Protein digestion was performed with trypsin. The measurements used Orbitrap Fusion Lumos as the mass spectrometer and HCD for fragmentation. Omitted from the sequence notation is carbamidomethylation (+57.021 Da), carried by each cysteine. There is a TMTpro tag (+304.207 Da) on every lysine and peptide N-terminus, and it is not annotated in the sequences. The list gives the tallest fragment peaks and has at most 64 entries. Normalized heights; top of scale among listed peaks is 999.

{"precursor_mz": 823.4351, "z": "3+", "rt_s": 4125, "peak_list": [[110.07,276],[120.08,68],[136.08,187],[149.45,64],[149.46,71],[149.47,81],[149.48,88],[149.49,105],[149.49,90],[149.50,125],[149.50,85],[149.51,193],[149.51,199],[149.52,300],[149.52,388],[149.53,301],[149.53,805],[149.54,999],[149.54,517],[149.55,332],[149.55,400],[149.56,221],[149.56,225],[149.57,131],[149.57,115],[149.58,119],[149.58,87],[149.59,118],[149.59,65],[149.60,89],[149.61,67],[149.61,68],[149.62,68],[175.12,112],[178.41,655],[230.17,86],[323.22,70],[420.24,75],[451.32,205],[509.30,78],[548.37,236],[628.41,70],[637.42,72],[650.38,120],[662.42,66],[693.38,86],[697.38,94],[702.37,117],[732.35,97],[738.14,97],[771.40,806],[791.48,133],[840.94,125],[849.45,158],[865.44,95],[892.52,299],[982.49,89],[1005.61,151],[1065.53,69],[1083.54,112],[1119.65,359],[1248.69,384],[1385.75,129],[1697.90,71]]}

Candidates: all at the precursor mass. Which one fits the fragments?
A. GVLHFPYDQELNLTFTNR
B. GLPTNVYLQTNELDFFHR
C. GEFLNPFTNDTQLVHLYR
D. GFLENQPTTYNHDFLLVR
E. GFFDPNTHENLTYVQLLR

E fits best.

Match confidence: 0.99
Fragment assignments: b4 = 771.40 | y10 = 1248.69 | y9 = 1119.65 | y7 = 892.52 | imm H = 110.07 | imm Y = 136.08 | y14++ = 849.45 | y8 = 1005.61 | y6 = 791.48 | y11 = 1385.75 | y14-NH3++ = 840.94 | b7 = 1083.54 | y1 = 175.12 | b10++ = 732.35 | b6 = 982.49 | y11++ = 693.38 | b2 = 509.30 | y14 = 1697.90 | y5 = 628.41 | b7-H2O = 1065.53 | imm F = 120.08